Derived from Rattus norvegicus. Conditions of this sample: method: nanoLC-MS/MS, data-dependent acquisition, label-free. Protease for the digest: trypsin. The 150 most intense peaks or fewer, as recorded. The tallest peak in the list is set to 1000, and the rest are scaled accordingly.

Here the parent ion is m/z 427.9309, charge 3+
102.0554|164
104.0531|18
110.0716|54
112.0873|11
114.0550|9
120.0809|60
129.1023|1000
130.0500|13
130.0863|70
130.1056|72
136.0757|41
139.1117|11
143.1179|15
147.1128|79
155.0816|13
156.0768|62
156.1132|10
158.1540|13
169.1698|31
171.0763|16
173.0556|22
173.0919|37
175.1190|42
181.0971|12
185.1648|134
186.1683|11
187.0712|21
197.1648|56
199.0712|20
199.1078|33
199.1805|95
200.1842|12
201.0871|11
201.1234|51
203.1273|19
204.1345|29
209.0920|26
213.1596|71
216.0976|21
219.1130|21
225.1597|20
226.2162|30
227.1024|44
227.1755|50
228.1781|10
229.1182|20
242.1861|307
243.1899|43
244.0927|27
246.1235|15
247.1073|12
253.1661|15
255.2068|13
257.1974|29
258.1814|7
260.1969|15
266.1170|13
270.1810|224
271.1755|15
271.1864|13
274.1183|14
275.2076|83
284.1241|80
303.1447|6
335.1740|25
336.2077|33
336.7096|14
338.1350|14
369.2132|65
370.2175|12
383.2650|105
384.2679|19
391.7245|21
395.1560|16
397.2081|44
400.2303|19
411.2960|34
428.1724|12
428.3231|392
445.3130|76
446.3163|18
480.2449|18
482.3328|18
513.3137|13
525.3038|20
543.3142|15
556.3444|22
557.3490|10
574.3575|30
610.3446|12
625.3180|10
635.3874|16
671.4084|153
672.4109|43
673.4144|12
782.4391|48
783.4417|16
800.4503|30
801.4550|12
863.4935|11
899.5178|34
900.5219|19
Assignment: [+57.0215]-VLIVEPEGIKK (prob. 70%); alternatively something else (prob. 30%)
Measured neutral mass: 1280.771 Da
Fragment annotation:
- 102.0554: immonium E
- 129.1023: a1
- 130.0863: y1-NH3
- 130.1056: a1+i
- 147.1128: y1
- 185.1648: int. IV-CO
- 186.1683: int. IV-CO+i
- 187.0712: int. EG
- 199.1078: int. EP-CO
- 199.1805: int. LI-CO
- 200.1842: int. LI-CO+i
- 201.1234: int. VE-CO
- 209.0920: int. EP-H2O
- 213.1596: int. IV
- 227.1024: int. EP
- 227.1755: int. LI
- 228.1781: int. LI+i
- 229.1182: int. VE
- 242.1861: a2
- 243.1899: a2+i
- 257.1974: y2-H2O
- 258.1814: y2-NH3
- 270.1810: b2
- 271.1864: b2+i
- 275.2076: y2
- 284.1241: int. PEG
- 336.2077: y6^2
- 336.7096: y6^2+i
- 383.2650: b3
- 384.2679: b3+i
- 391.7245: y7-H2O^2
- 397.2081: int. PEGI
- 445.3130: y4
- 446.3163: y4+i
- 482.3328: b4
- 525.3038: int. PEGIK
- 556.3444: y5-H2O
- 557.3490: y5-H2O+i
- 574.3575: y5
- 671.4084: y6
- 672.4109: y6+i
- 673.4144: y6+2i
- 782.4391: y7-H2O
- 783.4417: y7-H2O+i
- 800.4503: y7
- 801.4550: y7+i
- 899.5178: y8
- 900.5219: y8+i